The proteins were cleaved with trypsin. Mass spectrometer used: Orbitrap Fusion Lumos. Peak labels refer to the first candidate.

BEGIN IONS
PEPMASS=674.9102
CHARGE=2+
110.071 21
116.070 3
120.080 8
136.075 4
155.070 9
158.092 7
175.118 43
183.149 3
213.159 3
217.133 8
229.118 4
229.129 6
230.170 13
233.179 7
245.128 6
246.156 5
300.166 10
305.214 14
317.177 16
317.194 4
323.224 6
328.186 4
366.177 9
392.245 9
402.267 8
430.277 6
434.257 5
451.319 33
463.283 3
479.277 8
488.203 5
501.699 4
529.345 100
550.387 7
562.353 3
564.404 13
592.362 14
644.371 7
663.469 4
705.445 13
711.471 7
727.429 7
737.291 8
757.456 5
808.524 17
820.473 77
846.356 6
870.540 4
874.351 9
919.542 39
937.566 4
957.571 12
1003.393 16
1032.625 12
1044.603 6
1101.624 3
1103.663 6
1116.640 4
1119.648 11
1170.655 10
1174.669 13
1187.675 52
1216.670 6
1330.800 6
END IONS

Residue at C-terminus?
R, that is, arginine.

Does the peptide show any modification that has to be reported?
Yes, the peptide is modified: a TMTpro tag on the N-terminus.

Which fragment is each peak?
- y1-NH3, 158.09
- y1, 175.12
- int(VL), 213.16
- int(LD), 229.12
- y2-NH3, 229.13
- y2, 246.16
- y3-NH3, 300.17
- cleaved tag, 305.21
- y3, 317.19
- int(LDV), 328.19
- b1, 392.25
- y4, 430.28
- b2, 479.28
- y5, 529.35
- b3, 592.36
- y6, 644.37
- b4, 705.45
- y7, 757.46
- b5, 820.47
- y8, 870.54
- b6, 919.54
- y9, 957.57
- b7, 1032.63
- b8, 1103.66

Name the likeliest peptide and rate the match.
[+304.2071]-SSLLDVLAAR (confident)

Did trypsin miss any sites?
The peptide contains none.

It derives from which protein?
Broad substrate specificity ATP-binding cassette transporter ABCG2 (Abcg2, Q7TMS5), residues 86 to 95.